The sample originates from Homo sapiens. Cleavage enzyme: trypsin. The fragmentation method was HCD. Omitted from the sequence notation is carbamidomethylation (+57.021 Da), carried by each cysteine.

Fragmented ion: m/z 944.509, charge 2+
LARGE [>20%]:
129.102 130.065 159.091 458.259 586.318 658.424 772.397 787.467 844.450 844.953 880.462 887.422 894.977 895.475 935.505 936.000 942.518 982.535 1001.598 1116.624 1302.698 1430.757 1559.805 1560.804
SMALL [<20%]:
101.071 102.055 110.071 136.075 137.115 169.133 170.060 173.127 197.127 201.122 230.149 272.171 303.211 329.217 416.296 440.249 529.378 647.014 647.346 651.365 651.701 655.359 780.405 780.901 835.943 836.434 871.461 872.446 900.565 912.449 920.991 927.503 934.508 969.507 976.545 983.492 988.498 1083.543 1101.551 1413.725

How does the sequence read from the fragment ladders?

The precursor ion at m/z 944.509 carries charge 2+, so its neutral mass is 1887.003 Da.

Reading the y ions from the C-terminus, with water plus a proton (19.018) as the start:
y2 303.211: +284.193 = a gap consistent with K + R
y3 416.296: +113.085 = L/I
y4 529.378: +113.082 = L/I
y5 658.424: +129.046 = E
y6 787.467: +129.043 = E
y8 1001.598: +214.131 = a gap consistent with L/I + T
y9 1116.624: +115.026 = D
y10 1302.698: +186.074 = W
y11 1430.757: +128.059 = Q
y12 1559.805: +129.048 = E
From the last y ion to the whole peptide (MH+): 328.21 = an unread stretch

b ions in order from the N-terminus, measured from a proton (1.007):
b2 201.122: +200.115 = a gap consistent with L/I + S, or T + V
b3 329.217: +128.095 = K
b4 458.259: +129.042 = E
b5 586.318: +128.059 = Q
b6 772.397: +186.079 = W
b7 887.422: +115.025 = D
b9 1101.551: +214.129 = a gap consistent with L/I + T

That gives {200.115}KEQWD{214.129}EELL{284.193}; these steps do not settle the rest. Read L as L or I.

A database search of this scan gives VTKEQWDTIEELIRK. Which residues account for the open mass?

The gap of 200.115 is VT, calculated 200.116.
The gap of 214.129 is TI, calculated 214.132.
The gap of 284.193 is RK, calculated 284.196.
Total: 1887.010 Da calculated, 1887.003 Da from the precursor.

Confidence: 0.99
Explained peaks:
129.102  y1-H2O
936.000  parent-NH3^2
844.953  y13^2 M+1
1302.698  y10
1116.624  y9
1001.598  y8
844.450  y13^2
159.091  immonium W
1430.757  y11
458.259  b4
935.505  parent-H2O^2
1560.804  y12 M+1
1559.805  y12
787.467  y6
772.397  b6
895.475  y14^2 M+1
586.318  b5
658.424  y5
887.422  b7
894.977  y14^2
303.211  y2
230.149  int TK
329.217  b3
871.461  b14^2
440.249  b4-H2O
529.378  y4
201.122  b2
780.901  y12^2 M+1
173.127  a2
102.055  immonium E
780.405  y12^2
835.943  y13-NH3^2
101.071  immonium Q
1413.725  y11-NH3
1101.551  b9
1083.543  b9-H2O
416.296  y3